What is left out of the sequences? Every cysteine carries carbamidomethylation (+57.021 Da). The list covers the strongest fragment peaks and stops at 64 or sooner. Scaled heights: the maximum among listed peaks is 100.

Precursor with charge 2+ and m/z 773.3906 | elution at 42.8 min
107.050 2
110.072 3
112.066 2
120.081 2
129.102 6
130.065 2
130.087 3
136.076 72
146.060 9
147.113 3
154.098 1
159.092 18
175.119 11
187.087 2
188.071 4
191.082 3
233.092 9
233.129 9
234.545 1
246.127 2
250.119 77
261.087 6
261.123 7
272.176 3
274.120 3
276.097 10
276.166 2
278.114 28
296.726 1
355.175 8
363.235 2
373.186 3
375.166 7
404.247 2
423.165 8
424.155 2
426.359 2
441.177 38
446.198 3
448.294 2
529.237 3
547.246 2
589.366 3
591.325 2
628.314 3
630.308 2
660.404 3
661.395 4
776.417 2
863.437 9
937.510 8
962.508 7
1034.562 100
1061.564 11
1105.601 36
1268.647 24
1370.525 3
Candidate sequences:
#1 NYYAPYNATVITR (prob. 99%)
Formula: C71H104N18O21
Theoretical neutral mass: 1544.7623 Da
Mass error: +2.8 ppm
Intensity explained: 70%
Backbone bonds with an ion: 8 of 12
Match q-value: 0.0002
From protein: Glutamyl-tRNA(Gln) amidotransferase subunit A (gatA, S6A3M9)
Measured neutral mass: 1544.767 Da
Fragment assignments:
m/z 136.076: immonium Y
m/z 175.119: y(1)
m/z 233.129: PY-CO internal
m/z 250.119: a(2)
m/z 261.087: b(2)-NH3
m/z 261.123: PY internal
m/z 276.166: y(2)
m/z 278.114: b(2)
m/z 375.166: PYN internal
m/z 423.165: b(3)-H2O
m/z 424.155: b(3)-NH3
m/z 441.177: b(3)
m/z 589.366: y(5)
m/z 660.404: y(6)
m/z 937.510: y(8)
m/z 1034.562: y(9)
m/z 1105.601: y(10)

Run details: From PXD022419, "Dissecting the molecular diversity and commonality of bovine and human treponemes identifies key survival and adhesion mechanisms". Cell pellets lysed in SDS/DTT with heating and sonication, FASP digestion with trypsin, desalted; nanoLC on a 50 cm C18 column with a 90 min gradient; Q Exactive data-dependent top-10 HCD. Experimental condition: organism: Treponema pedis; material: cell pellet. Proteins were cut into peptides with trypsin. Instrument = Q Exactive.